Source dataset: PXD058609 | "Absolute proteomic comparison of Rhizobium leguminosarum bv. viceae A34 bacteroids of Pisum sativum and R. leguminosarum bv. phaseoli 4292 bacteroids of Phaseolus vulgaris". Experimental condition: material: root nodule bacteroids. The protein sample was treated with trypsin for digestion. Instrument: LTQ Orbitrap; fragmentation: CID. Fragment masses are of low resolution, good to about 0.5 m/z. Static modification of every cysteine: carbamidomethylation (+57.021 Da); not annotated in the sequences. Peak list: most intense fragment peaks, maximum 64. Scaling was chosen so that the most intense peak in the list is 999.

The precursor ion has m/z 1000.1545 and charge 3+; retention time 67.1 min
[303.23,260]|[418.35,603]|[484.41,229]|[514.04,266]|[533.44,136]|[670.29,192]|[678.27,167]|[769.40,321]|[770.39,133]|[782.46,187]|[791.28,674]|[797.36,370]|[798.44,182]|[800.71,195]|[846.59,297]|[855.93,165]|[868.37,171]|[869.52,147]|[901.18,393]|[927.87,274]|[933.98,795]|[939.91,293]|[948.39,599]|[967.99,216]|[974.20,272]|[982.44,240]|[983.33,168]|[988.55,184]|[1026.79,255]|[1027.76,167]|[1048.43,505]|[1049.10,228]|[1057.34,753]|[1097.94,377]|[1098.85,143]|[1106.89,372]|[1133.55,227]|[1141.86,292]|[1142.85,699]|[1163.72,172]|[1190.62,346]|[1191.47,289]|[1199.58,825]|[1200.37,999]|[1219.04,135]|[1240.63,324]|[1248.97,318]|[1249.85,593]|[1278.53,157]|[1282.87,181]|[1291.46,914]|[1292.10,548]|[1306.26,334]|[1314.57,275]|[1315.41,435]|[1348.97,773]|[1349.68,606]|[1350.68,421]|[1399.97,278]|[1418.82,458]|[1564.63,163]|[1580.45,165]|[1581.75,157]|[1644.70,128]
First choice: VTVAMVDAVMSGKEPEVNDTKTYDN(+0.98)GVK
ID confidence: fairly confident
Also possible: none found
Error: +3.5 ppm
Matched intensity: 45%
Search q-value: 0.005
Neutral mass: 2997.442 Da
Stretches of unproven order: V1-T2, V3-A4, D7-A8, M10-S11, G12-E14, P15-E16, V17-D19, T20-K21, T22-Y23, G26-K28
Assigned peaks:
m/z 303.23: y3+
m/z 418.35: y4+
m/z 484.41: b5-H2O+
m/z 514.04: y9++
m/z 533.44: y5+
m/z 678.27: y6-H2O+ or y12++
m/z 769.40: b8-H2O+
m/z 770.39: b8-H2O+ isotope
m/z 791.28: y14++
m/z 797.36: y7+
m/z 798.44: y7+ isotope
m/z 846.59: y15-H2O++
m/z 948.39: y17++
m/z 1026.79: y9+
m/z 1027.76: y9+ isotope
m/z 1057.34: y19++
m/z 1106.89: y20++
m/z 1141.86: y10+ or y21++
m/z 1199.58: y22++
m/z 1248.97: y23++
m/z 1291.46: b24++
m/z 1314.57: y24++
m/z 1348.97: b25++
m/z 1399.97: y26++
m/z 1418.82: b14+
m/z 1644.70: b16+